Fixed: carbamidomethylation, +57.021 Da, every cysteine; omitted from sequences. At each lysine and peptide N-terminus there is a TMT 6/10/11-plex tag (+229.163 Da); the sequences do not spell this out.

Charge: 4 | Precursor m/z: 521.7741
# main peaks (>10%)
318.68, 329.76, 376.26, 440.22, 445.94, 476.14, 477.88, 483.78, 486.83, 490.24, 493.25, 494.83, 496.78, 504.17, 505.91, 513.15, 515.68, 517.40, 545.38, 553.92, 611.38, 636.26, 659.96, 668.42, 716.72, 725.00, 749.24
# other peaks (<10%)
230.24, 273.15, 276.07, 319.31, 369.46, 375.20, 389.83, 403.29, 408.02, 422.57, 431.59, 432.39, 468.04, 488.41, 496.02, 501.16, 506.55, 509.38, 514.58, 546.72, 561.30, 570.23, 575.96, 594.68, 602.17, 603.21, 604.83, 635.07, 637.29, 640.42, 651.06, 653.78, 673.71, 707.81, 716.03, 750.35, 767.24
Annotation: [(318.68, "b3(2+)"), (376.26, "y1"), (440.22, "y5(2+)"), (445.94, "y9(3+)"), (476.14, "b2"), (483.78, "y10(3+)"), (496.78, "y6(2+)"), (513.15, "y2"), (517.40, "p-18(4+)"), (553.92, "y7(2+)"), (611.38, "y8(2+)"), (636.26, "b3"), (637.29, "b3 M+1"), (668.42, "y9(2+)"), (725.00, "y10(2+)"), (749.24, "b4"), (750.35, "b4 M+1")]
Best hit: FVCLNDNIDHNHK (prob. 0.99)
Elemental formula: C85[13C]8H144N24[15N]2O26S; Backbone bonds with an ion: 9 of 12; Protein: N-acetylglucosamine-1-phosphotransferase subunits alpha/beta (Gnptab, Q69ZN6); Protein positions: 1126-1138; Precursor neutral mass: 2083.067 Da

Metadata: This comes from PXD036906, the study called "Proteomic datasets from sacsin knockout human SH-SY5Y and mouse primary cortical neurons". This sample is of Mus musculus origin. Digestion: trypsin. MS/MS fragmentation: CID. Fragment tolerance: 0.5 m/z.